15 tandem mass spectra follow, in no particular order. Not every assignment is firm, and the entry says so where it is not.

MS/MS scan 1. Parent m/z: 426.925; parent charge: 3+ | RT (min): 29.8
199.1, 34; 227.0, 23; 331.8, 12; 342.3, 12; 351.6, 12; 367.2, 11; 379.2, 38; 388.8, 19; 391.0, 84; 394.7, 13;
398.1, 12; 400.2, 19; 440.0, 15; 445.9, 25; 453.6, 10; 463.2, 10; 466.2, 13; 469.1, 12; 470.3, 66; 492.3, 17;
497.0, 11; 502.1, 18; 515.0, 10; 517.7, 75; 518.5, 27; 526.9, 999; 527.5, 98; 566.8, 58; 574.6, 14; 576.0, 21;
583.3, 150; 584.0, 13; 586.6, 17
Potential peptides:
1. LIIARE(cam)HIEK	0.50
2. LIIAREH(cam)IEK	0.15
3. something else	0.35
These differ only in where the modification sits.
Peak identities, taking the likeliest candidate:
470.3 y7++
526.9 y8++
583.3 y9++
227.0 b2
445.9 b7++
566.8 b9++
199.1 a2

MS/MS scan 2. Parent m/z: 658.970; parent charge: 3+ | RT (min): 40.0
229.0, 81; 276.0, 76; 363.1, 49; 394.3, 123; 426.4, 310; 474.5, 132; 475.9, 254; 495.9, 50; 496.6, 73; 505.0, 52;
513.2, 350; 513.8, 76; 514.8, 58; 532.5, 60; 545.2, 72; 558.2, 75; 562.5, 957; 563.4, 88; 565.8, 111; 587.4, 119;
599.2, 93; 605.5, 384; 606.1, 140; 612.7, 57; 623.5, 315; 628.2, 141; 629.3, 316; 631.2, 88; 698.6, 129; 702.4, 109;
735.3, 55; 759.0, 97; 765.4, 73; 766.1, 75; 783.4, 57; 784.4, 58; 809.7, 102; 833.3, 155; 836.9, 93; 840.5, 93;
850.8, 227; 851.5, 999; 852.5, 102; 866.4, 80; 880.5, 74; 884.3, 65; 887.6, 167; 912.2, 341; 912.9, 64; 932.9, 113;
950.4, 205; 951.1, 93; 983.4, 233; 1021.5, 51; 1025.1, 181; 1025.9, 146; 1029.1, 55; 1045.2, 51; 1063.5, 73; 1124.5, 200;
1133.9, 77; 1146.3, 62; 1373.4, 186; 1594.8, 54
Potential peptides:
1. LMM(diox)NNEFIVPM(ox)TEETK	0.25
2. LM(diox)MNNEFIVPM(ox)TEETK	0.15
3. something else	0.60
These differ only in where the modification sits.
Peak identities, taking the likeliest candidate:
851.5 y7
426.4 y7++
950.4 y8
475.9 y8++
1063.5 y9
532.5 y9++
605.5 y10++
784.4 y13++
866.4 y14++
765.4 b6
912.2 b7
513.2 b8++
1124.5 b9
562.5 b9++
735.3 b12++
833.3 y7-H2O
884.3 a7
852.5 y7 isotope

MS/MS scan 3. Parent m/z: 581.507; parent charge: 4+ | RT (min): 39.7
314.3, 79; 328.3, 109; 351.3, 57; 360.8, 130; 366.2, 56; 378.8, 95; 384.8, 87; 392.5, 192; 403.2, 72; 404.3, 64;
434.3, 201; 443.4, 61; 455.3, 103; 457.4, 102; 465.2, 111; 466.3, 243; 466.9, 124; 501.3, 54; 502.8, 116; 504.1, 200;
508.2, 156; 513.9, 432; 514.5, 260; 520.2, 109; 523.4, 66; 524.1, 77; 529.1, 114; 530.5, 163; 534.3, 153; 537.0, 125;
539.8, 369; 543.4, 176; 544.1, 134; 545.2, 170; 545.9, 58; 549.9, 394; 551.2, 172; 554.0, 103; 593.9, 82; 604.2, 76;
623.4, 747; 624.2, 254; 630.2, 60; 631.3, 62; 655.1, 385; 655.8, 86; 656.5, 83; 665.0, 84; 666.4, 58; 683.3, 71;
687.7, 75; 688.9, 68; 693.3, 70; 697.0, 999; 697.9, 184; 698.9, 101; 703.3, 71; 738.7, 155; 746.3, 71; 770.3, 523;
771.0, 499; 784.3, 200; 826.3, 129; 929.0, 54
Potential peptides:
1. DLHAM(ox)AEM(diox)MAENYHNIWAK	0.50
2. DLHAM(ox)AEMM(diox)AENYHNIWAK	0.35
These differ only in where the modification sits.
From protein: Ryanodine receptor 2 (Ryr2, E9Q401) | Location: 2835-2853
Peak identities, taking the likeliest candidate:
631.3 y5
384.8 y6++
466.3 y7++
523.4 y8++
623.4 y10++
770.3 y12++
513.9 y12+++
366.2 b3
655.1 b6
328.3 b6++
784.3 b7
539.8 b9++
697.0 b12++
392.5 y9+++ or b7++

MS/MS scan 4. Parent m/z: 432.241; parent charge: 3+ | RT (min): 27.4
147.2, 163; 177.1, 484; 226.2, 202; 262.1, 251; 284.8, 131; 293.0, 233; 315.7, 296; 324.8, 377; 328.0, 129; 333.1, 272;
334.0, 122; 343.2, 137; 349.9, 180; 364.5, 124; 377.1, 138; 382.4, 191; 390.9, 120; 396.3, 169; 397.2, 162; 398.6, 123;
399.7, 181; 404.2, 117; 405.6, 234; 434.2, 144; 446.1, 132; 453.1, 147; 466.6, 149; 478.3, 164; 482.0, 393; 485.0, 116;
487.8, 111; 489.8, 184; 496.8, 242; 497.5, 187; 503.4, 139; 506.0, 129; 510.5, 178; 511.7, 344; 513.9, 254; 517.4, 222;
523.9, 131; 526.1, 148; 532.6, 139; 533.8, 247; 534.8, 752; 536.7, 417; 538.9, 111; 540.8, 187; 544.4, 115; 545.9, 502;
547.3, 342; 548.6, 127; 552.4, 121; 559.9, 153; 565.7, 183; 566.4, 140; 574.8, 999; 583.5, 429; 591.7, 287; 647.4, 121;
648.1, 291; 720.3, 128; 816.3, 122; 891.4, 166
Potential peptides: none found

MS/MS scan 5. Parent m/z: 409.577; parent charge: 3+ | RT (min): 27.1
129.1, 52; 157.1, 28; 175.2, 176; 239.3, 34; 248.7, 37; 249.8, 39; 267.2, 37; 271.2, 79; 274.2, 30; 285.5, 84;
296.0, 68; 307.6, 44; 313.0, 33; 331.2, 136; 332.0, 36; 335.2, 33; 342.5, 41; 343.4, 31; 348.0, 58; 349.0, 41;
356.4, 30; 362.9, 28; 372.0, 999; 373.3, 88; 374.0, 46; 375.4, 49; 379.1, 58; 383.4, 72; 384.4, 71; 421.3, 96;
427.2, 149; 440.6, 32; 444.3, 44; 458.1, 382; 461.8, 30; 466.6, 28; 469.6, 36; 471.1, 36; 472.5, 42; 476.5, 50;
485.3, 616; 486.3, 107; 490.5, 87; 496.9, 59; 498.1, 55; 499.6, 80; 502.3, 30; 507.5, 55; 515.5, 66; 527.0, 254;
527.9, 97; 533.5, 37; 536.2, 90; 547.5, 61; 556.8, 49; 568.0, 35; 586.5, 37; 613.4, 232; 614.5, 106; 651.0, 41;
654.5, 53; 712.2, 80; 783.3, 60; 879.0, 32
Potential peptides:
1. (cam)-VRGDAGVALRR	0.70
2. something else	0.30
Peak identities:
175.2 y1
331.2 y2
444.3 y3
515.5 y4
372.0 y7++
458.1 y9++
536.2 y10++
485.3 b4
613.4 b6
712.2 b7
427.2 y3-NH3
527.0 b10++ or y10-H2O++
486.3 b4 isotope

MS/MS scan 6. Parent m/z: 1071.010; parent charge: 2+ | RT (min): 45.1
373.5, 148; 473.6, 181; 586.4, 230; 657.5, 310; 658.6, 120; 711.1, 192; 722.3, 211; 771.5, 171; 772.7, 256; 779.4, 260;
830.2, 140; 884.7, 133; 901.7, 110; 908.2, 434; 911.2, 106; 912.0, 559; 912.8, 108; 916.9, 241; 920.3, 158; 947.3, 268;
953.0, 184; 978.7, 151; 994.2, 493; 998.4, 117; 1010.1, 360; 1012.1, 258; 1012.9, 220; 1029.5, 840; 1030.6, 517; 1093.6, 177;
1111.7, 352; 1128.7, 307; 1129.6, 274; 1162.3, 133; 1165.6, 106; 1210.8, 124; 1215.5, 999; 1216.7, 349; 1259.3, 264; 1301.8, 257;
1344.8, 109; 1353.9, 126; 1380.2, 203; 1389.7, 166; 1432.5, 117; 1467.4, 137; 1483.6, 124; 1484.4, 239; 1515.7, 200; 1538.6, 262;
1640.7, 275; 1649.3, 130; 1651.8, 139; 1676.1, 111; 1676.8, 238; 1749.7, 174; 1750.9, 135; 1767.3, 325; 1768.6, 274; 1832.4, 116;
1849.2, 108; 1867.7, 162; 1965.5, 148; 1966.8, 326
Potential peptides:
1. FAVFC(cam)NGESVEENANVVVR picked at isotope +1	0.65
2. FAVFC(cam)NGESVEEN(deam)ANVVVR	0.20
3. something else	0.15
From protein: Ryanodine receptor 2 (Ryr2, E9Q401) | Location: 2303-2321
Peak identities, taking the likeliest candidate:
586.4 y5
657.5 y6
771.5 y7
1029.5 y9
1128.7 y10
1215.5 y11
1344.8 y12
1515.7 y14
912.0 y16++
1111.7 b10
1483.6 b13
722.3 b6-NH3
779.4 b7-NH3
908.2 b8-NH3
1093.6 b10-H2O
1749.7 b16-H2O
1640.7 a15
658.6 y6 isotope
1030.6 y9 isotope
1129.6 y10 isotope
1750.9 b16-H2O isotope

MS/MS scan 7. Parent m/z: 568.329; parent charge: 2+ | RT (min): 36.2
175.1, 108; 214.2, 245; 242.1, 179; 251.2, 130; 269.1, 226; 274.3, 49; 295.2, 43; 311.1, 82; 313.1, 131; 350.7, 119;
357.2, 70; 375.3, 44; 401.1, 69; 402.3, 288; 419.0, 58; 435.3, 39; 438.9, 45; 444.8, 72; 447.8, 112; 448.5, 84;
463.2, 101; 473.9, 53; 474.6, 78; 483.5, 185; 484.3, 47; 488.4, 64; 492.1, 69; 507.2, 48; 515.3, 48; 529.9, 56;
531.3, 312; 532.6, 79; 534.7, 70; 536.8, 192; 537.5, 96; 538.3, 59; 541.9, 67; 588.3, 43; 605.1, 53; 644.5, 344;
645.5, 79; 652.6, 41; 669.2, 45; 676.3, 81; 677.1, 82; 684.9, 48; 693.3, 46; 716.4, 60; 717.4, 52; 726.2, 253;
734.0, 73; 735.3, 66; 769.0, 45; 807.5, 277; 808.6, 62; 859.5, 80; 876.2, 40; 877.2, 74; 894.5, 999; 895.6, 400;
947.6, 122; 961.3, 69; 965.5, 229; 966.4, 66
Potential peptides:
1. (cam)-LASYLEKVR	0.80
2. something else	0.20
Peak identities:
175.1 y1
274.3 y2
402.3 y3
531.3 y4
644.5 y5
807.5 y6
894.5 y7
447.8 y7++
965.5 y8
483.5 y8++
242.1 b2
492.1 b4
947.6 y8-H2O
311.1 b3-H2O
716.4 b6-H2O
214.2 a2
645.5 y5 isotope
808.6 y6 isotope
895.6 y7 isotope
966.4 y8 isotope

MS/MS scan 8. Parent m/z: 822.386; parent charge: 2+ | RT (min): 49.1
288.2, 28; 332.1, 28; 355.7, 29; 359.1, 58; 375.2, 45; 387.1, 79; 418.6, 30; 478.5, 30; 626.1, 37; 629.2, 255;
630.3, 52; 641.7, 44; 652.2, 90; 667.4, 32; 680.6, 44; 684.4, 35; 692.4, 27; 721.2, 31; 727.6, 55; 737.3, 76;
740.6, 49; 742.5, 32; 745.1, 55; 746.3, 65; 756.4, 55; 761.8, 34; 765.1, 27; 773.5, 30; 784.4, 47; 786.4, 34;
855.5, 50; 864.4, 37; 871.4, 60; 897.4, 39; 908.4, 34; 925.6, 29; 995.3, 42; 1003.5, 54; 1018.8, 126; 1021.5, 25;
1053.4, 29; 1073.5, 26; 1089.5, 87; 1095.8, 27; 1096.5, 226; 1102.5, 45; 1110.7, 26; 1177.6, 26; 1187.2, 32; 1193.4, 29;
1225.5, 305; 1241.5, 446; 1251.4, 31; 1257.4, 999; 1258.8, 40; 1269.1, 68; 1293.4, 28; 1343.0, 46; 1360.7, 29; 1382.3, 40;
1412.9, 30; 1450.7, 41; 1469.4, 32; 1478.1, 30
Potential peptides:
1. MVGVPAAFDM(ox)M(diox)LTGR	0.85
2. something else	0.15
Modified residues: oxidation on M10 and dioxidation on M11 | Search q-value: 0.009 | From protein: Trifunctional enzyme subunit alpha, mitochondrial (Hadha, Q8BMS1) | Location: 191-205
Peak identities:
756.4 y6
871.4 y7
1018.8 y8
1089.5 y9
1257.4 y11
629.2 y11++
288.2 b3
387.1 b4
773.5 b8

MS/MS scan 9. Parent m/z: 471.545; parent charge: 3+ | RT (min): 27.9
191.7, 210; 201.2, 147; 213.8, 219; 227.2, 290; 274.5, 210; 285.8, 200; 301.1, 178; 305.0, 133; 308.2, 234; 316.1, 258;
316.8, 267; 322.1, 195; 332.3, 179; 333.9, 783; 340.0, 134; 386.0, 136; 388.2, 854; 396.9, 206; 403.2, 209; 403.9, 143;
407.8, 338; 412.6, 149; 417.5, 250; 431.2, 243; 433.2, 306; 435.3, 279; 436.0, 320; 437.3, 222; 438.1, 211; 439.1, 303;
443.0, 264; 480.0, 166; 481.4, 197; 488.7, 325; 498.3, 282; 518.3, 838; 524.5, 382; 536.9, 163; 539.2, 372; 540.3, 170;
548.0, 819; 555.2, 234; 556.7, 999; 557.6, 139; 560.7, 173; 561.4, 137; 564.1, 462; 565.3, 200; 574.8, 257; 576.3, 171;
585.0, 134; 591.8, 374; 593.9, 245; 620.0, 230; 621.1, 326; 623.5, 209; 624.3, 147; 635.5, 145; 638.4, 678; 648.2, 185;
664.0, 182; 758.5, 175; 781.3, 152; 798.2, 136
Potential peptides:
1. (cam)-SRC(cam)GPC(cam)NSYVR	0.70
2. something else	0.30
Peak identities:
437.3 y3
524.5 y4
638.4 y5
556.7 y9++
301.1 b2
518.3 b4
308.2 b5++
388.2 b6++
488.7 b8++
620.0 b10++
433.2 a3

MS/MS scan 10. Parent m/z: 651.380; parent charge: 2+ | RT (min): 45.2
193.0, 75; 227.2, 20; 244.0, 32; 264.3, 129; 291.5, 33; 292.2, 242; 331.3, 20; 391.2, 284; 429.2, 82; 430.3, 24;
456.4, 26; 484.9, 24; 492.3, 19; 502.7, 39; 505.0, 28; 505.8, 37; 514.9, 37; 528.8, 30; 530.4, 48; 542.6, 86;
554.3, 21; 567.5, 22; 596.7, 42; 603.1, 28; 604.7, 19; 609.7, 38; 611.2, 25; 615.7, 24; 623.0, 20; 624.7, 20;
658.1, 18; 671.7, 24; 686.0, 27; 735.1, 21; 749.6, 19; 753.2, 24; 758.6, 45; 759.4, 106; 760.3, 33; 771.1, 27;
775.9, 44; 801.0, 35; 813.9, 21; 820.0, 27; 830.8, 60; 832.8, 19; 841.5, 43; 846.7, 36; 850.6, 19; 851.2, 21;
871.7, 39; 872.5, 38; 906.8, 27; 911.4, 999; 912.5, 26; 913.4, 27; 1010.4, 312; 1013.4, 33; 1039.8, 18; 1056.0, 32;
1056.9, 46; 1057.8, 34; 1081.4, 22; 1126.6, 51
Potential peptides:
1. (cam)-YAVPDQILVVK	0.85
2. something else	0.15
Modified residues: carbamidomethylation on the N-terminus | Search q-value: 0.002 | From protein: Acetyl-coenzyme A synthetase 2-like, mitochondrial (Acss1, Q99NB1) | Location: 616-626
Peak identities:
911.4 y8
1010.4 y9
292.2 b2
391.2 b3
193.0 a1
264.3 a2
912.5 y8 isotope

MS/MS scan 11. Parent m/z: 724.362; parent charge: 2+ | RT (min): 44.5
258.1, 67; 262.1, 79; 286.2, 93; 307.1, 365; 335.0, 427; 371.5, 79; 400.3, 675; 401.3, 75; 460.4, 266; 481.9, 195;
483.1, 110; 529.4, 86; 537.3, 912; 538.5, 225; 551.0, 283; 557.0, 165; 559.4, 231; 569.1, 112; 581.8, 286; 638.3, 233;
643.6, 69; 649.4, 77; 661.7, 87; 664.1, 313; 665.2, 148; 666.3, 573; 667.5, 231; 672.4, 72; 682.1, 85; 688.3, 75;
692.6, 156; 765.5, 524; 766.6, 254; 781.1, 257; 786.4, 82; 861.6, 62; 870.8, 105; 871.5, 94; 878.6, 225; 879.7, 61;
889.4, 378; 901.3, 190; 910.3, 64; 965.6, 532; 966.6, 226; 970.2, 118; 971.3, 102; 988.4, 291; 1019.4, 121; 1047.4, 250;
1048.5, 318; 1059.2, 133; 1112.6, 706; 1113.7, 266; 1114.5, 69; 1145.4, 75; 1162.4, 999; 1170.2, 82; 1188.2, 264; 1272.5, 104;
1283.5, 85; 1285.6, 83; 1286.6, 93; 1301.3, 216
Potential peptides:
1. (cam)-VEM(ox)NENVLGELK	0.30
2. VE(cam)M(ox)NENVLGELK	0.05
3. something else	0.65
These differ only in where the modification sits.
Peak identities, taking the likeliest candidate:
559.4 y5
901.3 y8
1162.4 y10
581.8 y10++
286.2 b2
889.4 b7
1145.4 y10-NH3
1283.5 b11-H2O
258.1 a2

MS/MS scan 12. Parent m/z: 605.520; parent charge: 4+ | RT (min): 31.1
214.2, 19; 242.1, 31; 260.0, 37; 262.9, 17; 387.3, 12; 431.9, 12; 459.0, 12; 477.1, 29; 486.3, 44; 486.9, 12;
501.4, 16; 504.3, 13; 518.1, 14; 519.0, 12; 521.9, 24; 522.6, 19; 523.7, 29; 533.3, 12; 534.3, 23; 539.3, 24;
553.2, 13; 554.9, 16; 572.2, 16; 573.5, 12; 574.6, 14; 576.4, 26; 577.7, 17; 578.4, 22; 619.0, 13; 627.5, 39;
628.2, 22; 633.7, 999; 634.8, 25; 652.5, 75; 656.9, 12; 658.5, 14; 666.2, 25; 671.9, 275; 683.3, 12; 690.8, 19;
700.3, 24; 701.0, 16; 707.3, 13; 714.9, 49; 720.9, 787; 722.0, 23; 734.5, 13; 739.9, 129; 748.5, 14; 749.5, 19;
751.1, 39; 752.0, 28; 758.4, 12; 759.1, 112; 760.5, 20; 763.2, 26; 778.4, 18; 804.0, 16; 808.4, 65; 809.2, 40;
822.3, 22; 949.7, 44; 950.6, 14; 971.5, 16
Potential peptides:
1. (cam)-SDFDPGQDTYQHPPKDSSGQR	0.60
2. SD(cam)FDPGQDTYQHPPKDSSGQR	0.10
3. something else	0.30
These differ only in where the modification sits.
Peak identities, taking the likeliest candidate:
534.3 y5
486.3 y9++
700.3 y12++
751.1 y13++
808.4 y14++
949.7 y17++
633.7 y17+++
671.9 y18+++
720.9 y19+++
759.1 y20+++
260.0 b2
242.1 b2-H2O

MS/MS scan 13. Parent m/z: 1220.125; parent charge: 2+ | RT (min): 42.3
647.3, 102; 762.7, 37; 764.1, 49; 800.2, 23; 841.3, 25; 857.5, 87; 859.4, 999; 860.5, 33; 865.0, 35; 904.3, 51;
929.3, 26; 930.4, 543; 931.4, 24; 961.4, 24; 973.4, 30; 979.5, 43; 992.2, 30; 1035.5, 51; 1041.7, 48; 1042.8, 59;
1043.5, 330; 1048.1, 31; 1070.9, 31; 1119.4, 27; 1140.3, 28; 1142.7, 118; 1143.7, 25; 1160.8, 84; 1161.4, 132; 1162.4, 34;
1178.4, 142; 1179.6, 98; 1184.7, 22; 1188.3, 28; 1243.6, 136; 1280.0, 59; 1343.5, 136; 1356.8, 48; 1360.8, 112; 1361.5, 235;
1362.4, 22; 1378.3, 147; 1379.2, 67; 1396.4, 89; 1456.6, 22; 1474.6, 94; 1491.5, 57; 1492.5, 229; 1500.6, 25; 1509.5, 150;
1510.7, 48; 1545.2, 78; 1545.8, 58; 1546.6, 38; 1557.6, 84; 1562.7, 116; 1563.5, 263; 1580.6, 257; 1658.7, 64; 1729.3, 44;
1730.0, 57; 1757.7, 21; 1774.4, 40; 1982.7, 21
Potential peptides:
1. (cam)-QIASGPVATGGSITVLAPDSC(cam)QPR	0.60
2. something else	0.40
Peak identities:
647.3 y5
859.4 y7
930.4 y8
1043.5 y9
1142.7 y10
1243.6 y11
1356.8 y12
1500.6 y14
1557.6 y15
1658.7 y16
1730.0 y17
992.2 y20++
1035.5 y21++
1580.6 b17
841.3 y7-H2O
979.5 b11-NH3
1562.7 b17-H2O
860.5 y7 isotope
931.4 y8 isotope
1143.7 y10 isotope

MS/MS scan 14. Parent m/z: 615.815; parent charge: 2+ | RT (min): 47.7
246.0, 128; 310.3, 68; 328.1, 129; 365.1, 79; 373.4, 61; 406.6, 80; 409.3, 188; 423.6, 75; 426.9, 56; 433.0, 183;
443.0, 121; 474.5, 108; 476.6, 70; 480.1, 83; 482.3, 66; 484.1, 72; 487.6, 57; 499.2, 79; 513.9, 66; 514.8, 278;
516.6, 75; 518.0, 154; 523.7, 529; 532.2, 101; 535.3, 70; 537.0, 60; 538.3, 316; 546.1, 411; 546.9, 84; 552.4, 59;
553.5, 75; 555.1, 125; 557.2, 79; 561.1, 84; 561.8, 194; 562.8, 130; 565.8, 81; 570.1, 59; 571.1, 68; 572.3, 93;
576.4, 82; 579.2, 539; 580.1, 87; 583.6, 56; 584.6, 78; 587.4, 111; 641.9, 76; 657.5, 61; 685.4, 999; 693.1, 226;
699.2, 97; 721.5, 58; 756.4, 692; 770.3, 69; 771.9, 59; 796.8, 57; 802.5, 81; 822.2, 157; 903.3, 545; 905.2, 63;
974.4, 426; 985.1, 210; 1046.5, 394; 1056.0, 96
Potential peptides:
1. IAE(me)FAFEYAR	0.90
Modified residues: methylation on E3 | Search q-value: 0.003 | From protein: Isocitrate dehydrogenase [NAD] subunit alpha, mitochondrial (Idh3a, Q9D6R2) | Location: 179-188
Peak identities:
246.0 y2
409.3 y3
538.3 y4
685.4 y5
756.4 y6
903.3 y7
1046.5 y8
523.7 y8++
328.1 b3
546.1 b5
693.1 b6
822.2 b7
514.8 y8-H2O++
310.3 b3-H2O

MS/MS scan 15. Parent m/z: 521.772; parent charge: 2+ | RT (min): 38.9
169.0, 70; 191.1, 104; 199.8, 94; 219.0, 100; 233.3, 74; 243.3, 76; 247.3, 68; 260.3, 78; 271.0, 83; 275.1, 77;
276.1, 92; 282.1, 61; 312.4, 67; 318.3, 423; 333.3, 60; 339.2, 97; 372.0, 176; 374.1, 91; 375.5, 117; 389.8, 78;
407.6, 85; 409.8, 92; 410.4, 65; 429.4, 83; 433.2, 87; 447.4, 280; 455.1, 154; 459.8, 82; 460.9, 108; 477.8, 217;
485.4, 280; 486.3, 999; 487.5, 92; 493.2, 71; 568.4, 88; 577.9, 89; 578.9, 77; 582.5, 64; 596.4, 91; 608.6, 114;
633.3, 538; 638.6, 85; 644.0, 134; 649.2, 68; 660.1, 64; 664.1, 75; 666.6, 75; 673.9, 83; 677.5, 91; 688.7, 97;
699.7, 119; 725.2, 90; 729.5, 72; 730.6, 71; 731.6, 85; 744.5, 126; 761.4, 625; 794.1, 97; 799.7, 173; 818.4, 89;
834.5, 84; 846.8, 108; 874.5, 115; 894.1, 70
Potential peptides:
1. APIQWEE(me)R	0.85
2. something else	0.15
Modified residues: methylation on E7 | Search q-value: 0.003 | From protein: Isocitrate dehydrogenase [NAD] subunit alpha, mitochondrial (Idh3a, Q9D6R2) | Location: 59-66
Peak identities:
318.3 y2
447.4 y3
633.3 y4
761.4 y5
874.5 y6
486.3 y7++
169.0 b2
410.4 b4
596.4 b5
568.4 a5

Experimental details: The sample analysed here came from Mus musculus. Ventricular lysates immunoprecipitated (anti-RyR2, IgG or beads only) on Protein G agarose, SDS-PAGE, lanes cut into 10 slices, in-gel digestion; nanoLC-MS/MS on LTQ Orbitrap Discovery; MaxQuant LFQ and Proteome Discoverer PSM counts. Conditions of this sample: material: heart ventricle lysate. Proteins were subjected to digestion with trypsin. Data were collected with CID fragmentation on LTQ Orbitrap Discovery. The fragment scans are low resolution (about ±0.5 m/z).